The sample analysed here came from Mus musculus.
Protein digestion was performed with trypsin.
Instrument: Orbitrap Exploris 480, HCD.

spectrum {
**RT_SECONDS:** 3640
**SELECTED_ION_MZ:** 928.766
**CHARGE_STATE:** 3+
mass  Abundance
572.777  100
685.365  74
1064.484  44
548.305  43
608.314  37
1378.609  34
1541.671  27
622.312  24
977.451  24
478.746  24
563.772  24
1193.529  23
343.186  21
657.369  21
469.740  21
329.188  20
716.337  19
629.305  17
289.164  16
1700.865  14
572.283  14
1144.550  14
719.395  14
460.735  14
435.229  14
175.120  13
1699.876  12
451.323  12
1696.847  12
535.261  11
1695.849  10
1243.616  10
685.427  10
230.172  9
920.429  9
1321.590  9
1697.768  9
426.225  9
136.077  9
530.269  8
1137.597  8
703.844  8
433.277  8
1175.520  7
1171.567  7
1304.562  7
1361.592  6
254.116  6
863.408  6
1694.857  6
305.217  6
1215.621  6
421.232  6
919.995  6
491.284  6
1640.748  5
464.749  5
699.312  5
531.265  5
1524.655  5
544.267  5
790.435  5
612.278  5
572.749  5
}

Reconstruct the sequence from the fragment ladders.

Precursor neutral mass is 2783.276 Da (m/z 928.766, charge state 3+).

Reading the y ions from the C-terminus, with water plus a proton (19.018) as the start:
y1 175.120: +156.102 = R
y2 289.164: +114.044 = N
y? 572.283: +283.119 = a mass that would fit P + W
y? 629.305: +57.022 = G
y? 716.337: +87.032 = S
y? 863.408: +147.071 = F
y? 920.429: +57.021 = G
y? 977.451: +57.022 = G
y? 1064.484: +87.033 = S
y? 1193.529: +129.045 = E
y? 1321.590: +128.061 = Q
y? 1378.609: +57.019 = G
y? 1541.671: +163.062 = Y
y? 1640.748: +99.077 = V
y? 1697.768: +57.020 = G
What remains between the final y ion and the whole peptide (MH+)? 1086.52 = a gap that this step does not resolve

Series: b; read from: N-terminus; start: a proton (1.007):
b1 433.277: +432.270 = Q with the terminal +304.21
b2 548.305: +115.028 = D
b3 685.365: +137.060 = H
b? 1144.550: +459.185 = a gap that this step does not resolve
b? 1243.616: +99.066 = V

Given the precursor mass, the b ion at 685.365 and the y ion at 1697.768 break bonds that are 402.16 apart: a gap that this step does not resolve

Sequence with mass gaps: [TMTpro]-QDH[402.16 Da]GVYGQESGGFSG[283.119 Da]NR.

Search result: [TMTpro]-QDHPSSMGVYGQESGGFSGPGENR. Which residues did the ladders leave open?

PSSM weighs 402.157, for the gap of 402.16.
PGE weighs 283.117, for the gap of 283.119.
The whole peptide comes to 2783.253 Da, against 2783.276 measured.

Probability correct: 99%
Assigned peaks: 572.78: b8++, 685.37: b3, 1064.48: y11, 548.31: b2, 1378.61: y14, 1541.67: y15, 622.31: b9++, 977.45: y10, 478.75: b6++, 563.77: b8-H2O++, 1193.53: y12, 343.19: b3++, 657.37: a3, 469.74: b6-H2O++, 716.34: y7, 629.31: y6, 289.16: y2, 572.28: y5, 1144.55: b8, 435.23: b5++, 175.12: y1, 535.26: b7-H2O++, 1243.62: b9, 920.43: y9, 1321.59: y13, 1697.77: y17, 426.23: b5-H2O++, 136.08: Y immonium, 703.84: b10++, 433.28: b1, 1175.52: y12-H2O, 1304.56: y13-NH3, 1361.59: y14-NH3, 863.41: y8, 305.22: intact tag, 1215.62: a9, 1640.75: y16, 699.31: y7-NH3, 1524.66: y15-NH3, 544.27: b7++, 612.28: y6-NH3